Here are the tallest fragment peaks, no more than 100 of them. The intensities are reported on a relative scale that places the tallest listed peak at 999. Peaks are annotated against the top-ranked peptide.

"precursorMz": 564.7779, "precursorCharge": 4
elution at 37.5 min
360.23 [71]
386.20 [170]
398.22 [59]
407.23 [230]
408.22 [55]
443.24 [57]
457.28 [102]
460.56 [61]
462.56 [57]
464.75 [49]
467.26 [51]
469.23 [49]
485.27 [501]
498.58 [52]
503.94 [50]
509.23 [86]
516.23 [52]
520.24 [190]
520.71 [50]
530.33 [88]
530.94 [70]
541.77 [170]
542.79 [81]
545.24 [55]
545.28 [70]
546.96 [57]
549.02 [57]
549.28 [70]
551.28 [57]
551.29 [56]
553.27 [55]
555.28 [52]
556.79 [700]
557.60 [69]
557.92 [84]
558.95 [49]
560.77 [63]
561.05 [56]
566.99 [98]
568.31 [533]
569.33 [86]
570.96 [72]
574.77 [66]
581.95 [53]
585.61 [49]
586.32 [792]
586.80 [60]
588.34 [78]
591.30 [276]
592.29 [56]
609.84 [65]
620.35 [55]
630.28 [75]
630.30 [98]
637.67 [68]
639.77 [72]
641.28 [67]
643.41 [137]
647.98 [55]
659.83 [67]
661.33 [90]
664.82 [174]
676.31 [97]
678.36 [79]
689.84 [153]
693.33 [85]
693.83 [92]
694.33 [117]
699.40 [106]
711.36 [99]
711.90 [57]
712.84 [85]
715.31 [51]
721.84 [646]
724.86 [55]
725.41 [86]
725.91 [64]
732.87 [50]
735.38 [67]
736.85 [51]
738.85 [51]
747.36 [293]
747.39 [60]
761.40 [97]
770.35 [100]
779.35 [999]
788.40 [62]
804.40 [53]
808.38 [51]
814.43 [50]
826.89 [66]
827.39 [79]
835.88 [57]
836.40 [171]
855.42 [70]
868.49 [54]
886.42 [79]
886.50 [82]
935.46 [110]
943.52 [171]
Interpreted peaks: 779.35 = y14++ | 586.32 = b6+ | 721.84 = y13++ | 568.31 = b6-H2O+ | 485.27 = b5+ | 747.36 = y14-CH4SO++ | 591.30 = y10++ | 407.23 = y3+ | 664.82 = y11++ | 386.20 = b4+ | 541.77 = y9++ | 689.84 = y13-CH4SO++ | 694.33 = y12++ iso2 | 935.46 = y8+ | 699.40 = b7+ | 457.28 = a5+ | 770.35 = y14-H2O++ | 693.83 = y12++ iso1 | 661.33 = b13++ | 693.33 = y12++ | 712.84 = y13-H2O++ | 678.36 = y5+ | 827.39 = y15-NH3++ | 886.42 = y16++ | 557.60 = y15+++ | 735.38 = y6+ | 826.89 = y15-H2O++ | 788.40 = y7-H2O+ | 462.56 = y12+++ | 835.88 = y15++ | 647.98 = y18+++ | 467.26 = b5-H2O+ | 814.43 = b8+ | 464.75 = b10++
Best match: KADAVTLDGGM[+15.9949]VFEAGRDPYK (almost certain, 99%)
Calculated mass: 2255.0892 Da
Bond coverage: 14 of 20

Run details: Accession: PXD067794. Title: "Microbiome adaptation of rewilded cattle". Derived from Bos taurus. Experimental condition: material: feces; setting: rewilded free-ranging herd, forest and coastal foraging; extract: microbial cell protein, in-gel tryptic digest. The proteins were cleaved with trypsin. The mass spectrometer was timsTOF Pro.